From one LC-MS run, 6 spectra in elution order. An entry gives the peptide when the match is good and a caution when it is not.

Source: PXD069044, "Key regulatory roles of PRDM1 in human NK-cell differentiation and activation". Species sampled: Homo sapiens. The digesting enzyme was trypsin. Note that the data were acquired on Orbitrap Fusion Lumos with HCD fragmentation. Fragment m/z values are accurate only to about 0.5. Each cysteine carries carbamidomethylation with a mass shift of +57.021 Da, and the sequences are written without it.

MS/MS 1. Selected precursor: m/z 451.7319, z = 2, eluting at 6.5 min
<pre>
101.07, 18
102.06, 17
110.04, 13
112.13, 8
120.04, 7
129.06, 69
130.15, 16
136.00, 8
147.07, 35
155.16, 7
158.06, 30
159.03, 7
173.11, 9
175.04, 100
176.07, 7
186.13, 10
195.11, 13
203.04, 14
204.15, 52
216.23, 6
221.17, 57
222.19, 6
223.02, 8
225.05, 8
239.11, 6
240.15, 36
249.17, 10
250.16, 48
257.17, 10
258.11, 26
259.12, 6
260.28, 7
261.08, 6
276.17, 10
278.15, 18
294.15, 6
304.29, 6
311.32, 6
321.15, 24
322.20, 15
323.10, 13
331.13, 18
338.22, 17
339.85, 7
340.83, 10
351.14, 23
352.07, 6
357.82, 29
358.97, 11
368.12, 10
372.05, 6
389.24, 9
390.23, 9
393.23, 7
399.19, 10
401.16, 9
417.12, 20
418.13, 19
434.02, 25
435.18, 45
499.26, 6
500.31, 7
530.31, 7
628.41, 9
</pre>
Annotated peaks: no assignments
Candidate: no reliable match

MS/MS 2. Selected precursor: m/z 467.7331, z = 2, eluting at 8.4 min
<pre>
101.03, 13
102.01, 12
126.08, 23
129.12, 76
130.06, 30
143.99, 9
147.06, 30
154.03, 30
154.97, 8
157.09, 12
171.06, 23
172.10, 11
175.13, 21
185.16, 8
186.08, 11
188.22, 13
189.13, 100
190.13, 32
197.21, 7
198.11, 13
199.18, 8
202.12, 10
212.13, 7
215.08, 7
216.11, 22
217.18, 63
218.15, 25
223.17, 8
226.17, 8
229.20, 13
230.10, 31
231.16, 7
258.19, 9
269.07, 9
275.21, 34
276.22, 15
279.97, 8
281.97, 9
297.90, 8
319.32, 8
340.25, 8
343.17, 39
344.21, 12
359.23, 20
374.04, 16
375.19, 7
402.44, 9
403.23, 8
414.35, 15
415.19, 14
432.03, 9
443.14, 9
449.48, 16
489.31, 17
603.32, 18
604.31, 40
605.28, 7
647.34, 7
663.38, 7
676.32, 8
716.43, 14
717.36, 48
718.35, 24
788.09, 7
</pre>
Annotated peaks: 147.06 [y1 +K]; 432.03 [y3 +RE]; 216.11 [b2 +QS]; 374.04 [b4 +AS]; 129.12 [y1-H2O]; 258.19 [y2-H2O]; 198.11 [b2-H2O]; 269.07 [b3-H2O]; 101.03 [a1]; 188.22 [a2]
Candidate: QSASEREK
Match confidence: 0.90
Other candidates: none found

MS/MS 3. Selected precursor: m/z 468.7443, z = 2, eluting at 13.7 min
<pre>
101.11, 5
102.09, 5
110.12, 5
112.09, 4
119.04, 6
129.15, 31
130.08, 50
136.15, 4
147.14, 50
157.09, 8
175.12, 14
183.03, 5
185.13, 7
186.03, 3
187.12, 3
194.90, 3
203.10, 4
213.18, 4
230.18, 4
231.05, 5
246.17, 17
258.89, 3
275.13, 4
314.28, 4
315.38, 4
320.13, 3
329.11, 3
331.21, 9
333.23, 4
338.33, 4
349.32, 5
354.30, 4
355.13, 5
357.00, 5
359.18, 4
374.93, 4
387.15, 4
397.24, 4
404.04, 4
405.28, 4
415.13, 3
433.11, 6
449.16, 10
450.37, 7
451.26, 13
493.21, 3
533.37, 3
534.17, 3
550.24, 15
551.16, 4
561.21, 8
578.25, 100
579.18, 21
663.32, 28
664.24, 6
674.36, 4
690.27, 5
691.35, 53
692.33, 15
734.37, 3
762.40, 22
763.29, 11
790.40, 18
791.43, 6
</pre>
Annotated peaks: 147.14 [y1 +K]; 246.17 [y2 +V]; 333.23 [y3 +S]; 493.21 [y4 +C]; 230.18 [b2 +TQ]; 331.21 [b3 +T]; 691.35 [b6 +LCS]; 790.40 [b7 +V]; 129.15 [y1-H2O]; 130.08 [y1-NH3]; 213.18 [b2-NH3]; 674.36 [b6-NH3]; 663.32 [a6]; 762.40 [a7]; 692.33 [b6 isotope]; 791.43 [b7 isotope]
Candidate: TQTLCSVK
Match confidence: 0.95
Other candidates: none found

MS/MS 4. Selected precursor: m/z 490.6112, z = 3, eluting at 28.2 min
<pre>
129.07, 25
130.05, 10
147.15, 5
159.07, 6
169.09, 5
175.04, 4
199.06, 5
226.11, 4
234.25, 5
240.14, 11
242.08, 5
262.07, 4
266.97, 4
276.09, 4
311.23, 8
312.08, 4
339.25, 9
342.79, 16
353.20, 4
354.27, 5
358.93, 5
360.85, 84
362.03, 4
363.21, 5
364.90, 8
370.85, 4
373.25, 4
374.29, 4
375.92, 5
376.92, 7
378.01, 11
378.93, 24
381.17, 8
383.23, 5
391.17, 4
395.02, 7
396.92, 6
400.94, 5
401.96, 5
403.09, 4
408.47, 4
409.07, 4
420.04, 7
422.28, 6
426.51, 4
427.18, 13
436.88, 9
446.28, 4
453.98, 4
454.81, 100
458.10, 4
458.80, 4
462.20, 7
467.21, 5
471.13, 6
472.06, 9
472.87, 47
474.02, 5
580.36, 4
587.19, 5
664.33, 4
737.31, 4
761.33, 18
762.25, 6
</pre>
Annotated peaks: 147.15 [y1 +K]; 276.09 [y2 +E]; 462.20 [y3 +W]; 664.33 [y5 +SD]; 761.33 [y6 +P]; 226.11 [b2 +KP]; 467.21 [b5 +AAV]; 580.36 [b6 +L]; 129.07 [y1-H2O]; 159.07 [immonium W]; 762.25 [y6 isotope]
Candidate: KPAAVLKPSDWEK at M+1
Match confidence: 0.90
Other candidates: none found

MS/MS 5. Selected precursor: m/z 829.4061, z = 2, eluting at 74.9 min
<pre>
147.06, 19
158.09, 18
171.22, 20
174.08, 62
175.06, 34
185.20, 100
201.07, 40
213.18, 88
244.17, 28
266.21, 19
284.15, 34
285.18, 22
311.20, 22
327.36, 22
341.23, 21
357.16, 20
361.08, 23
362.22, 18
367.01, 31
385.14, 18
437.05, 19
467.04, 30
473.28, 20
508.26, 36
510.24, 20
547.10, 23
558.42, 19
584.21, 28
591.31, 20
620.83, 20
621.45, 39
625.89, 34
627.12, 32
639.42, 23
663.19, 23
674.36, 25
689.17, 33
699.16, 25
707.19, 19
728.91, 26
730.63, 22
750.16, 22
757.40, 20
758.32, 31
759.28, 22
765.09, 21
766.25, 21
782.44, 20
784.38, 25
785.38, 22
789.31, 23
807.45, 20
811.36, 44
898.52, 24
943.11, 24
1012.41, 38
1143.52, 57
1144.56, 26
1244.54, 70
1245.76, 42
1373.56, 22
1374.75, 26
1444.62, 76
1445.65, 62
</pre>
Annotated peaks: 361.08 [y2 +WR]; 689.17 [y5 +AEQ]; 508.26 [y9^2+]; 1143.52 [y10 +Q]; 898.52 [b9]; 158.09 [y1-NH3]; 341.23 [b4-H2O]; 1144.56 [y10 isotope]
Candidate: SAEARQSPAAAEQWR
Match confidence: 0.90
Other candidates: IVAETMNNYLFGER at M+1 0.05
More than one peptide fits the precursor and some of the fragments.

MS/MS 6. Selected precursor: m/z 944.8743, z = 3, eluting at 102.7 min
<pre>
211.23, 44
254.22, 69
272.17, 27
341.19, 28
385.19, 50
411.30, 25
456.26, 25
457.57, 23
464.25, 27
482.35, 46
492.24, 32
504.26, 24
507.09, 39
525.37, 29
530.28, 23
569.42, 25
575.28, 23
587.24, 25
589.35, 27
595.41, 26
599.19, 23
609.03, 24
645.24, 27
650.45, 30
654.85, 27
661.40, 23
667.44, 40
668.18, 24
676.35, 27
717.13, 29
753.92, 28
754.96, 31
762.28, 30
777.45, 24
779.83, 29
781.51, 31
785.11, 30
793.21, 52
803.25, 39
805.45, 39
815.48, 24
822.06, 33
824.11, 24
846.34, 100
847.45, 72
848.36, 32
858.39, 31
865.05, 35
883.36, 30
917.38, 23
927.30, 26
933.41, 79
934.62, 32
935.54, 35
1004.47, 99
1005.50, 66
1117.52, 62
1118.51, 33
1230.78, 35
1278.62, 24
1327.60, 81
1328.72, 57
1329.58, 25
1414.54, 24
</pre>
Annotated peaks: 492.24 [y4]; 650.45 [y6 +SA]; 846.34 [y8 +PV]; 933.41 [y9 +S]; 1004.47 [y10 +A]; 1117.52 [y11 +L]; 1230.78 [y12 +L]; 1327.60 [y13 +P]; 272.17 [b3 +ATV]; 385.19 [b4 +L]; 456.26 [b5 +A]; 753.92 [b16^2+]; 858.39 [b18^2+ +PL]; 1005.50 [y10 isotope]; 1118.51 [y11 isotope]; 1328.72 [y13 isotope]
Candidate: ATVLASPLLASPLLASPLLASPVSAESTR
Match confidence: 0.90
Other candidates: none found